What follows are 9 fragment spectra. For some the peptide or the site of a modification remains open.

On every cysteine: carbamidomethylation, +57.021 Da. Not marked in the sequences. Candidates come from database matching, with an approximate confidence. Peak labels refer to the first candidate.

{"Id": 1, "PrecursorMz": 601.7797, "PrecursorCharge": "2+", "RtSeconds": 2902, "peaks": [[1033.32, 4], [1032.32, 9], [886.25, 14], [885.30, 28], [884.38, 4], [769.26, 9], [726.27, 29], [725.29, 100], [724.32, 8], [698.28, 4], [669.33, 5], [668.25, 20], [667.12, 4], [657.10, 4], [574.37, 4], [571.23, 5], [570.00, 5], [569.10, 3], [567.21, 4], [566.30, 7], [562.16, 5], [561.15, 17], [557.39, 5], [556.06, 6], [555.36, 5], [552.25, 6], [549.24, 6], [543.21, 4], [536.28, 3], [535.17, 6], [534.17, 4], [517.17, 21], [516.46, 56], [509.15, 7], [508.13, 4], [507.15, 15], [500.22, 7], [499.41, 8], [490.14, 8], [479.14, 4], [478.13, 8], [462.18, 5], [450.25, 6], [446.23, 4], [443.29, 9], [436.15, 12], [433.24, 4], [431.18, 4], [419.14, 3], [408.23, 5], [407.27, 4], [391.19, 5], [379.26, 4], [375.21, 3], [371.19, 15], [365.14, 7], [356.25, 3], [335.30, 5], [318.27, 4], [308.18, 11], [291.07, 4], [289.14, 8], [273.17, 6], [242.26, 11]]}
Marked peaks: y_7 (725.29), y_9++ (516.46), y_7 M+1 (726.27), y_8 (885.30), b_5-H2O (517.17), y_6 (668.25), a_5 (507.15), y_3 (371.19), y_8 M+1 (886.25), y_9 (1032.32), y_8++ (443.29), b_4 (478.13), y_4 (500.22), a_4 (450.25), b_5 (535.17), y_6 M+1 (669.33), y_9 M+1 (1033.32), b_3 (318.27)
Peptide candidates:
* VAFCGAPEEGR[+10.0083] (fairly high)
Calculated monoisotopic mass: 1201.5425 Da
Precursor mass error: +1.9 ppm
Residues the ladder does not order: V1-A2, A6-P7, E9-R11

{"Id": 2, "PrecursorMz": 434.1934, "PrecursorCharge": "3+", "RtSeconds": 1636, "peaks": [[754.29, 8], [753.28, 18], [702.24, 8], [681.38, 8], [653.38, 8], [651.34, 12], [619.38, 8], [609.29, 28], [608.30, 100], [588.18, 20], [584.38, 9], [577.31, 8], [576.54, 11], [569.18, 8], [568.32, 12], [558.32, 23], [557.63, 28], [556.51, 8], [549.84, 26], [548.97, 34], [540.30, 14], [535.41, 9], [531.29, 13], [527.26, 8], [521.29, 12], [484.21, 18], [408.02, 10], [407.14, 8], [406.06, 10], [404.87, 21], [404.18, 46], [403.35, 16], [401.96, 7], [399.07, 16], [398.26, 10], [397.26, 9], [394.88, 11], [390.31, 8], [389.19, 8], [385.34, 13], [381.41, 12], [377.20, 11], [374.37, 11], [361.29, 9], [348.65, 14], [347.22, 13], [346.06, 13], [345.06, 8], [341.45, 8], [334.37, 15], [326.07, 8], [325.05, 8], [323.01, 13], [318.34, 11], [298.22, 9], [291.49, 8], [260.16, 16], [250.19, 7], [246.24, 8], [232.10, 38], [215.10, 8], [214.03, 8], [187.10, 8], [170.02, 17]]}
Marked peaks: y_9-H2O++ (548.97), y_5 (588.18), b_3 (484.21), b_2 (347.22), y_4 (531.29), y_2 (318.34), y_6 (702.24)
Peptide candidates:
* WCHDNGVNYK[+8.0142] (high)
Calculated monoisotopic mass: 1299.5546 Da
Precursor mass error: +2.9 ppm
Residues the ladder does not order: W1-C2, V7-N8, Y9-K10

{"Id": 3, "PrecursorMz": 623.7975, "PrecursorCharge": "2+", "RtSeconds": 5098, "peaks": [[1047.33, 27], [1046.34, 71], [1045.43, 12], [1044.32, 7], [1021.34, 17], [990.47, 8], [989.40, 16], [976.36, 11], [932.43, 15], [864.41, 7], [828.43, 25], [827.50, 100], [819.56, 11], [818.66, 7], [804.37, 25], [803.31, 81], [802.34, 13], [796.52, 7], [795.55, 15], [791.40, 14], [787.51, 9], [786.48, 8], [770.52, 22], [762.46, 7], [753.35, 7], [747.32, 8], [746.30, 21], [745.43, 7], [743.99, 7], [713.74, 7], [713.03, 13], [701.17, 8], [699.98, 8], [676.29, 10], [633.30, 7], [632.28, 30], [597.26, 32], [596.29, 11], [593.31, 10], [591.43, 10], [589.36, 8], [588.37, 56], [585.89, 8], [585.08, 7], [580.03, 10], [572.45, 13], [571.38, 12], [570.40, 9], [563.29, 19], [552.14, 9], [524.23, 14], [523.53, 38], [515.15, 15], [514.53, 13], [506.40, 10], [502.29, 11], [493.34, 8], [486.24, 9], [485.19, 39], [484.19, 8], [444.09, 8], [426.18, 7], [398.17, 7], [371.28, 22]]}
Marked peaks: y_6 (803.31), y_9 (1046.34), y_3 (485.19), y_9++ (523.53), b_7-H2O (597.26), y_4 (632.28), y_9 M+1 (1047.33), y_6 M+1 (804.37), y_2 (371.28), y_5 (746.30), y_8 (989.40), y_7 (932.43), b_10-NH3 (1045.43), y_3 M+1 (486.24), b_5 (444.09), y_5 M+1 (747.32), y_8 M+1 (990.47), b_10-H2O (1044.32), b_8 (762.46), y_4 M+1 (633.30), b_5-H2O (426.18)
Peptide candidates:
* SLGGEGNFNWR[+10.0083] (high)
Calculated monoisotopic mass: 1245.5766 Da
Precursor mass error: +3.1 ppm
Residues the ladder does not order: S1-L2, W10-R11

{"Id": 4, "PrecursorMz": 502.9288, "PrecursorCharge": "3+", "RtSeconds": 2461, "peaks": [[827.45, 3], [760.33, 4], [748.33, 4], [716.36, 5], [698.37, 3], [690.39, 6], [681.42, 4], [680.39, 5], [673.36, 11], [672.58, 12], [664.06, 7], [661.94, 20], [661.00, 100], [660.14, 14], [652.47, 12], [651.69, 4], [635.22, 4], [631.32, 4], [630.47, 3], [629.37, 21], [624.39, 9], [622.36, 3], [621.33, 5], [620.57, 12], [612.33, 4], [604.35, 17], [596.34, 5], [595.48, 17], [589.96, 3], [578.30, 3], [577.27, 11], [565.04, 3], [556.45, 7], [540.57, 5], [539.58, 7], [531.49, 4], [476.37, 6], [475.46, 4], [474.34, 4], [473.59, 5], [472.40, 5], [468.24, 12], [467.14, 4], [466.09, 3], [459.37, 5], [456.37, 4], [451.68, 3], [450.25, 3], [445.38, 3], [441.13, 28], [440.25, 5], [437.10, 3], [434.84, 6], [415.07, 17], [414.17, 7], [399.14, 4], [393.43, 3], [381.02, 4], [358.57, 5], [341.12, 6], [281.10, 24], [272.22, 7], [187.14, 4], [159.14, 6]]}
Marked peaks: y_11++ (661.00), y_11+++ (441.13), y_10++ (604.35), y_10-H2O++ (595.48), y_5 (577.27), a_2 (159.14), y_6 (690.39), b_6 (680.39), b_2 (187.14), y_7 (827.45), y_5 M+1 (578.30)
Peptide candidates:
* SVLENHHLSAAYR[+10.0083] (high)
Calculated monoisotopic mass: 1505.7614 Da
Precursor mass error: +2.1 ppm
Residues the ladder does not order: S1-V2, E4-H6, S9-R13

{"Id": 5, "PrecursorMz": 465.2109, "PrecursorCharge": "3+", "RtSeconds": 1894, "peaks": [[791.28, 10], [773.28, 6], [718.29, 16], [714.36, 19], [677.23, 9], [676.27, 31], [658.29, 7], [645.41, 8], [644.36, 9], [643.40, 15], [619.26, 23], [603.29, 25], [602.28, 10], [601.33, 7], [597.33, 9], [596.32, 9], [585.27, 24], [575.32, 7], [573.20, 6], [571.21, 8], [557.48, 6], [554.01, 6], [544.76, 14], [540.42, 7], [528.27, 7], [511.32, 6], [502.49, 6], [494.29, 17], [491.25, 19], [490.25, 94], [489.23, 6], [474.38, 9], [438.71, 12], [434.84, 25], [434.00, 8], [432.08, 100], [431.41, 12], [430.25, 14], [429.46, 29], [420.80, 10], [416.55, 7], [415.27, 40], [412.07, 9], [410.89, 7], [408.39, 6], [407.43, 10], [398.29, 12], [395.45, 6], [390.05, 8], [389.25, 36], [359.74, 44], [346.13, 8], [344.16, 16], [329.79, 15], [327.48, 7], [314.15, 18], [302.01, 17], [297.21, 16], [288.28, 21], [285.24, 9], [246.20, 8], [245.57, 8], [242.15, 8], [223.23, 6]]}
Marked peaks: y_4 (490.25), b_5++ (359.74), y_3 (389.25), y_6 (676.27), b_4 (603.29), b_4-H2O (585.27), y_5 (619.26), y_4 M+1 (491.25), b_2 (314.15), b_8-H2O++ (494.29), b_5 (718.29), y_7 (791.28), y_5-NH3 (602.28), y_6 M+1 (677.23), y_3 M+1 (390.05), y_2 (242.15), y_4++ (245.57), y_6-H2O (658.29), y_5-H2O (601.33)
Peptide candidates:
* FR[+10.0083]CEDGETFSK[+8.0142] (high)
Calculated monoisotopic mass: 1392.6099 Da
Precursor mass error: +0.7 ppm
Residues the ladder does not order: F1-R2, C3-E4, S10-K11

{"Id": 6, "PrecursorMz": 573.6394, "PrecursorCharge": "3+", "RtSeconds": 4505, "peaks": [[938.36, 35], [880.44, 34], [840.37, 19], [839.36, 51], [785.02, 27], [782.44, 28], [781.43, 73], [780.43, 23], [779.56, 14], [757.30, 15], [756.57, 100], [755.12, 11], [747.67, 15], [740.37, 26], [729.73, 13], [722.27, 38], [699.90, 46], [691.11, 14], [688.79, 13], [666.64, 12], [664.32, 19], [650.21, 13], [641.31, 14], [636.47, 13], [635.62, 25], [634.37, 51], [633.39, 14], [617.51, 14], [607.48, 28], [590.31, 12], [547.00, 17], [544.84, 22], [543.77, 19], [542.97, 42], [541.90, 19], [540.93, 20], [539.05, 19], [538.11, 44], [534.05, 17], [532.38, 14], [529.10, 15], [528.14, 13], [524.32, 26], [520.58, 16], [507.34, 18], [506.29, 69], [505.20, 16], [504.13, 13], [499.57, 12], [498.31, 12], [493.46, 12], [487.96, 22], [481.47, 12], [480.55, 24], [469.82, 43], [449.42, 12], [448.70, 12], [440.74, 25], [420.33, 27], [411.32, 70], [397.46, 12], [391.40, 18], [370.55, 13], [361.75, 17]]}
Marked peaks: b_15++ (756.57), y_8 (781.43), b_8-H2O++ (411.32), y_6 (506.29), b_8 (839.36), y_7 (634.37), b_14++ (699.90), b_9++ (469.82), b_7-H2O (722.27), b_9 (938.36), y_9 (880.44), y_8 M+1 (782.44), b_11++ (607.48), b_16++ (785.02), b_8++ (420.33), b_7 (740.37), y_9++ (440.74), y_11++ (540.93), b_13++ (664.32), b_8 M+1 (840.37), y_6 M+1 (507.34), y_8++ (391.40), y_5 (449.42)
Peptide candidates:
* HEVSGETVVFQGGALGK[+4.0251] (high)
Calculated monoisotopic mass: 1717.8937 Da
Precursor mass error: +1.5 ppm
Residues the ladder does not order: H1-E6

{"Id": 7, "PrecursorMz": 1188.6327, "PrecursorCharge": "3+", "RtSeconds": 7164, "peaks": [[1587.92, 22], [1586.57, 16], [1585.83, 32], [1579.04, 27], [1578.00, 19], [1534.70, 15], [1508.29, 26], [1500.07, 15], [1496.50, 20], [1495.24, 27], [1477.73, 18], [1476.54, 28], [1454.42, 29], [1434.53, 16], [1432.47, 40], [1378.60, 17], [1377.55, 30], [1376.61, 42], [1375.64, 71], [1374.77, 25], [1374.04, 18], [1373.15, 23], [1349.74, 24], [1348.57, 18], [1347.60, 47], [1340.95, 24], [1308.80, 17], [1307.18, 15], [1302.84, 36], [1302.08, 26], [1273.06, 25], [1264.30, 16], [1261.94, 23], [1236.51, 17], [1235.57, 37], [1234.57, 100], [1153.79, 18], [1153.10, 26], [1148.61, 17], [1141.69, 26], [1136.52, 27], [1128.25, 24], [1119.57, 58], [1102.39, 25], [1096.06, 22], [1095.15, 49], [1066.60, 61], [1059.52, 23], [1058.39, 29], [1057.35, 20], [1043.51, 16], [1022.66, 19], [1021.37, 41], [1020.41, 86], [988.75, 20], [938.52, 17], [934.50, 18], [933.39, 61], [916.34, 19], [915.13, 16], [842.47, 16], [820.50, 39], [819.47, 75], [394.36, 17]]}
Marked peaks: y_12 (1234.57), y_10 (1020.41), y_8 (819.47), b_12 (1375.64), y_20++ (1066.60), y_9 (933.39), y_11 (1119.57), y_21++ (1095.15), y_13 (1347.60), b_12 M+1 (1376.61), y_10 M+1 (1021.37), y_8 M+1 (820.50), y_12 M+1 (1235.57), b_29++ (1585.83), y_14 or b_27-H2O++ (1476.54), y_28-H2O++ (1495.24), b_10 (1141.69), b_23++ (1273.06), b_25++ (1373.15), y_9-NH3 (916.34), y_13 M+1 (1348.57), y_9 M+1 (934.50), b_24-H2O++ (1307.18)
Peptide candidates:
* LITK[+4.0251]PQNLNDAYGPPSNFLEIDVSNPQTVGVGR[+6.0201] (fairly high)
Calculated monoisotopic mass: 3562.8665 Da
Precursor mass error: +2.7 ppm
Residues the ladder does not order: L1-D10, A11-Y12, P14-E20, P26-V29, G30-R33

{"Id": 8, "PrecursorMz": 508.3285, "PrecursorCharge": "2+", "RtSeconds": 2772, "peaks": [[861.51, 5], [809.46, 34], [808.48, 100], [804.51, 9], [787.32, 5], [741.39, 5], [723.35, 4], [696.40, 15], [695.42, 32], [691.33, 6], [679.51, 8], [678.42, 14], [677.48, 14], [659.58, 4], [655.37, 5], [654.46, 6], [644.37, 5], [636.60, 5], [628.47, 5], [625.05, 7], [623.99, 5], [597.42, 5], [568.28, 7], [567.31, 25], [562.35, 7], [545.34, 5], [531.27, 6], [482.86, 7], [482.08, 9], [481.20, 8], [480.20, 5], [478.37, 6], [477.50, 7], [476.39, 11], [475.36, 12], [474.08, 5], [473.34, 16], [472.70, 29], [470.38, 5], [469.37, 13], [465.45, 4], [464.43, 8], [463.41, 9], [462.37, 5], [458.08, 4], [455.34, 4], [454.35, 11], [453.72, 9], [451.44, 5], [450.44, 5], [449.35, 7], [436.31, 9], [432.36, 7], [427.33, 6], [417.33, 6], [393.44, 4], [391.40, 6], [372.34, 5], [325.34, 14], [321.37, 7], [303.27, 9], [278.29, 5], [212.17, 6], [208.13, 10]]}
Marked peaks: y_7 (808.48), y_7 M+1 (809.46), y_6 (695.42), y_5 (567.31), y_6 M+1 (696.40), y_6-H2O (677.48), y_3 (325.34), y_4 (454.35), b_2 (208.13), b_7 (804.51), b_3-H2O (303.27), y_4-H2O (436.31), b_4 (449.35), b_4-NH3 (432.36), y_5 M+1 (568.28), b_3 (321.37), b_5 (562.35), y_2 (212.17), b_6 (691.33), b_8 (861.51), b_5-NH3 (545.34), y_4 M+1 (455.34)
Peptide candidates:
* AK[+8.0142]LQIELGK[+8.0142] (high)
Calculated monoisotopic mass: 1014.6408 Da
Precursor mass error: +1.6 ppm
Residues the ladder does not order: A1-K2

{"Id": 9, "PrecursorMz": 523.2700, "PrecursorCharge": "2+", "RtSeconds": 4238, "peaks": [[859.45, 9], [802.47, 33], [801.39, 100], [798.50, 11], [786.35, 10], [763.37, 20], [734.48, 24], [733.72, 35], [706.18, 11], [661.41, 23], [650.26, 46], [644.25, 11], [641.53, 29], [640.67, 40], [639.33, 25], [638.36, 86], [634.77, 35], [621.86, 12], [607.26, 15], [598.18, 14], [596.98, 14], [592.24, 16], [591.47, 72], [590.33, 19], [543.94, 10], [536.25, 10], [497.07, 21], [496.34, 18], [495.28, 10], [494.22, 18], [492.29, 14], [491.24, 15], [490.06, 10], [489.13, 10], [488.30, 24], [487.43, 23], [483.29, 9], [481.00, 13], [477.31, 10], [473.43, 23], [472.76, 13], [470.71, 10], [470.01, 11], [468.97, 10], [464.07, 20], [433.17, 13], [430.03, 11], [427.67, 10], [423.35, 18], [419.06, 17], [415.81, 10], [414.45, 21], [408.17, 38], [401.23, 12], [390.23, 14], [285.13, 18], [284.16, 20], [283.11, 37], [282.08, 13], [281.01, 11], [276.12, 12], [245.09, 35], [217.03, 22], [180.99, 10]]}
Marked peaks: nothing assigned
Peptide candidates: no confident match

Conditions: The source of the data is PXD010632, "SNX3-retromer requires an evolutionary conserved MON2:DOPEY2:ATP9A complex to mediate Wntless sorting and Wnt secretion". The sample analysed here came from Homo sapiens. SILAC-labelled (light/medium/heavy) RPE-1 cells lysed in NP40 buffer; GFP nanotrap immunoisolation; pooled beads eluted in LDS buffer; SDS-PAGE separation; LC-MS/MS on LTQ Orbitrap Velos. The digestion used trypsin. Measured on LTQ Orbitrap Velos (CID). Low-resolution MS/MS; allow 0.5 m/z on fragment masses.